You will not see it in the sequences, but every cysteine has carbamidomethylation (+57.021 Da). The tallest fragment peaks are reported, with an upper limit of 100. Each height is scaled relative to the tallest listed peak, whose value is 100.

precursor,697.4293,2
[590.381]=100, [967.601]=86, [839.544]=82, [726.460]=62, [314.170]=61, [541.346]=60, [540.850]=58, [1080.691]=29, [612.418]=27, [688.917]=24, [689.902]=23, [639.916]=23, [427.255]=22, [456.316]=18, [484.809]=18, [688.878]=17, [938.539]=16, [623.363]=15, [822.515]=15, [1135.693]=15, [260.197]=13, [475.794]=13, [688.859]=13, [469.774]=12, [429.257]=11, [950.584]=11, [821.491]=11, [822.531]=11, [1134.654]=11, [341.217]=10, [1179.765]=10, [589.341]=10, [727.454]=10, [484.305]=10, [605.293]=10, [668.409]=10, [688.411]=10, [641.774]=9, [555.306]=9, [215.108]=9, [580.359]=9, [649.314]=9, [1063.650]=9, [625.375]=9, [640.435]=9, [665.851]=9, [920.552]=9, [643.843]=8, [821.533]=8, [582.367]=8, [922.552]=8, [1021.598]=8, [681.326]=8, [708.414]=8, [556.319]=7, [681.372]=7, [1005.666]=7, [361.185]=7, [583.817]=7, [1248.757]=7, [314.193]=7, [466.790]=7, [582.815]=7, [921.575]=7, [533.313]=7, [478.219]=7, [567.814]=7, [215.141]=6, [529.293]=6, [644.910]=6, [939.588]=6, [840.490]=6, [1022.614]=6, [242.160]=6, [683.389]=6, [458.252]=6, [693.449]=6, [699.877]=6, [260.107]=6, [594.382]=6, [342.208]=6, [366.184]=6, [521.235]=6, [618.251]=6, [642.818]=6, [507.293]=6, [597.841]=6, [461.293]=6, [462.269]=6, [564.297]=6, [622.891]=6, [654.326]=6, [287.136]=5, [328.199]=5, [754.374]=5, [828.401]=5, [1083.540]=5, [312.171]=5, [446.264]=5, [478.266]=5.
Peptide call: DVVLQLNRPVIK
Confidence: 0.99
Mods: none | Chemical formula: C63H112N18O17 | Theoretical neutral mass: 1392.8453 Da | Measured neutral mass: 1392.844 Da | Residues whose order the peaks leave open: P9-V10, I11-K12
Annotated peaks: y2 at 260.197 | b3 at 314.170 | internal-VLQ at 341.217 | b4 at 427.255 | y4 at 456.316 | b8 2+ at 469.774 | y8-NH3 2+ at 475.794 | y8 2+ at 484.305 | y9 2+ at 540.850 | y10 2+ at 590.381 | y5 at 612.418 | y11 2+ at 639.916 | precursor-NH3 2+ at 688.917 | y6 at 726.460 | y7-NH3 at 822.515 | y7 at 839.544 | b8 at 938.539 | y8-NH3 at 950.584 | y8 at 967.601 | y9-NH3 at 1063.650 | y9 at 1080.691 | b10 at 1134.654 | y10 at 1179.765

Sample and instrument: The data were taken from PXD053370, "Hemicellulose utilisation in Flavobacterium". Sample source (organism): Flavobacterium sp. F52. Conditions of this sample: strain: DSM2064 (UW101); material: whole cells; medium: minimal A medium with xyloglucan. The proteins were cleaved with trypsin. MS used: Orbitrap Fusion.